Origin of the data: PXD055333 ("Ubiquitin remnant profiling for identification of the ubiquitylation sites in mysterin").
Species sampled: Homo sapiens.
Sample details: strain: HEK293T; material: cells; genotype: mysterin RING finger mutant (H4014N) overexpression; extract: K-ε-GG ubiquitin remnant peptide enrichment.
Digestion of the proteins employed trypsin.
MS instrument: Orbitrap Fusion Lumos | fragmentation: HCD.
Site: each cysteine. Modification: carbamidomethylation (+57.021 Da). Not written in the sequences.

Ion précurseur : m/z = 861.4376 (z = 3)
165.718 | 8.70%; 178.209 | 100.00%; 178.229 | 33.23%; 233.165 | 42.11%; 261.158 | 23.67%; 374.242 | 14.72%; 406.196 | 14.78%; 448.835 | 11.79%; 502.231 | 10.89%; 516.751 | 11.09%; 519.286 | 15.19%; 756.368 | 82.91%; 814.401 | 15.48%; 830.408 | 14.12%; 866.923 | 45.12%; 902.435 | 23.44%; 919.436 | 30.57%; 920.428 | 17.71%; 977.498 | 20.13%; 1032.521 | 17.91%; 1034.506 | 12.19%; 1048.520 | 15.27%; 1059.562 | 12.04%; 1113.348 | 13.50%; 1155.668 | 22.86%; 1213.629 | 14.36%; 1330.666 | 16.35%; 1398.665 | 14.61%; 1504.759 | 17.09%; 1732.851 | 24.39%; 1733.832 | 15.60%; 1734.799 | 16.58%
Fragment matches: 756.368 y6 | 866.923 y13++ | 233.165 a2 | 919.436 y7 | 1732.851 y13 | 261.158 b2 | 902.435 y14++ | 1032.521 y8 | 1504.759 y11 | 519.286 internal LLEY | 406.196 internal LEY | 374.242 b3 | 516.751 y8++
Peptide candidates:
#1 FLLEYIAPMTEK(+114.04)LYPGYYTR | good
Theoretical neutral mass: 2581.2927 Da
Precursor error: -0.7 ppm
Bonds covered: 8 of 19
Protein match: Procollagen-lysine,2-oxoglutarate 5-dioxygenase 1 (PLOD1, Q02809)
Protein positions: 615-634